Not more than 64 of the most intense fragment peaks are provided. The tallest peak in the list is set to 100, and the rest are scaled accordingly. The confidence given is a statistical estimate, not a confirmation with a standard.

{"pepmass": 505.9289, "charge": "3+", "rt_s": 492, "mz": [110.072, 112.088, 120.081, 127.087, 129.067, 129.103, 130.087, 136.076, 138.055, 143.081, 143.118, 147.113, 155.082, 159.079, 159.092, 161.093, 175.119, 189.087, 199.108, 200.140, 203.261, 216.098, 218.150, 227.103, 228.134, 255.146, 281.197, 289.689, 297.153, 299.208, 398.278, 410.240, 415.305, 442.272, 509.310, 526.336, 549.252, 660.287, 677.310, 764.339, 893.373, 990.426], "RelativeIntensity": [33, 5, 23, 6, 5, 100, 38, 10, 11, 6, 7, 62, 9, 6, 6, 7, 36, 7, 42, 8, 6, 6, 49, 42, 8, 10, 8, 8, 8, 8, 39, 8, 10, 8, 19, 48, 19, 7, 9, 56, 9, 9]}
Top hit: KGLVQPESQSEDAK, 0.99
Precursor mass error: +4.8 ppm | Backbone bonds with an ion: 8 of 13 | Protein's organism: Mus musculus | Residues whose order the peaks leave open: K1-L3, P6-E7, S10-D12
Labelled peaks: 129.10 y1-H2O+, 130.09 y1-NH3+, 147.11 y1+, 199.11 internal-PE-CO, 200.14 y2-H2O+, 216.10 internal-SQ, 218.15 y2+, 227.10 internal-PE, 228.13 internal-VQ, 281.20 b3-H2O+, 299.21 b3+, 398.28 b4+, 509.31 b5-NH3+, 526.34 b5+, 549.25 y5+, 660.29 y6-NH3+, 677.31 y6+, 764.34 y7+

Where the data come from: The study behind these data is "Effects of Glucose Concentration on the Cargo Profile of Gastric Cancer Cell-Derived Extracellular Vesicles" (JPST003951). Taxon: Mus musculus. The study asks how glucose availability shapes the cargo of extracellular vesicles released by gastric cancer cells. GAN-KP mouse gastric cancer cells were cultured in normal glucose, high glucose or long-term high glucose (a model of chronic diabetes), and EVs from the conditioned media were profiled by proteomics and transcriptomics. Recorded for this sample: strain: GAN-KP gastric cancer cells; material: extracellular vesicles from conditioned medium. The digesting enzyme was trypsin. Data were collected on Q Exactive.